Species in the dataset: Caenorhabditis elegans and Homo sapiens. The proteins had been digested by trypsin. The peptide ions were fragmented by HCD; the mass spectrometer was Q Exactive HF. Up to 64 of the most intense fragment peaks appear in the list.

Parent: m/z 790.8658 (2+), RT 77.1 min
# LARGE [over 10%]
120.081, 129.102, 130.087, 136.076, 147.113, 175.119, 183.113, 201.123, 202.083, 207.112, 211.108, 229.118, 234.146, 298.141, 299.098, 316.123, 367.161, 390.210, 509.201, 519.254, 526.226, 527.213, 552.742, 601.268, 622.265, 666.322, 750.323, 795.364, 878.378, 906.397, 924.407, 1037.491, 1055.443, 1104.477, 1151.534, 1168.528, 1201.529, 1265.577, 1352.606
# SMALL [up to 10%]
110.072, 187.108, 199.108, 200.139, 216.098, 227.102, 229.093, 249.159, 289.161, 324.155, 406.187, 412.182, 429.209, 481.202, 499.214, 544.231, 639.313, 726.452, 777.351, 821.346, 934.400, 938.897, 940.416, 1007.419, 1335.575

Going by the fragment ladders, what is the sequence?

Precursor m/z 790.8658 at 2+ works out to 1579.717 Da neutral mass.

y ladder, starting at 19.018 for water plus a proton, read from the C-terminus:
y1 175.119: +156.101 = R
y2 289.161: +114.042 = N
y3 390.210: +101.049 = T
y4 519.254: +129.044 = E
y5 666.322: +147.068 = F
y6 795.364: +129.042 = E
y7 924.407: +129.043 = E
y8 1037.491: +113.084 = L/I
y9 1151.534: +114.043 = N
y10 1265.577: +114.043 = N
y11 1352.606: +87.029 = S
Step from the last y ion to MH+: 228.12 = perhaps D + L/I, or E + V (order unknown)

Reading from the N-terminal end, the b series starts at a proton (1.007):
b2 229.118: +228.111 = perhaps D + L/I, or E + V, or M + P (order unknown)
b? 544.231: +315.113 = perhaps E + W (order unknown)

That gives <228.111>SNNLEEFETNR; these steps do not settle the rest. Read L as L or I.

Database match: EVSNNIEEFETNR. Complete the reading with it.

228.111 Da is EV, whose residues add up to 228.111.
Calculated mass 1579.711 Da; observed 1579.717 Da.

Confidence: 99%
Annotated peaks: 120.081 (imm F); 175.119 (y(1)); 187.108 (int. VS); 201.123 (a(2)); 202.083 (int. SN); 211.108 (b(2)-H2O); 216.098 (int. TN); 229.093 (int. NN); 229.118 (b(2)); 289.161 (y(2)); 298.141 (b(3)-H2O); 316.123 (int. SNN); 390.210 (y(3)); 412.182 (b(4)-H2O); 429.209 (int. SNNI); 519.254 (y(4)); 526.226 (b(5)-H2O); 527.213 (b(5)-NH3); 544.231 (b(5)); 639.313 (b(6)-H2O); 666.322 (y(5)); 777.351 (y(6)-H2O); 795.364 (y(6)); 906.397 (y(7)-H2O); 924.407 (y(7)); 1037.491 (y(8)); 1151.534 (y(9)); 1265.577 (y(10)); 1335.575 (y(11)-NH3); 1352.606 (y(11))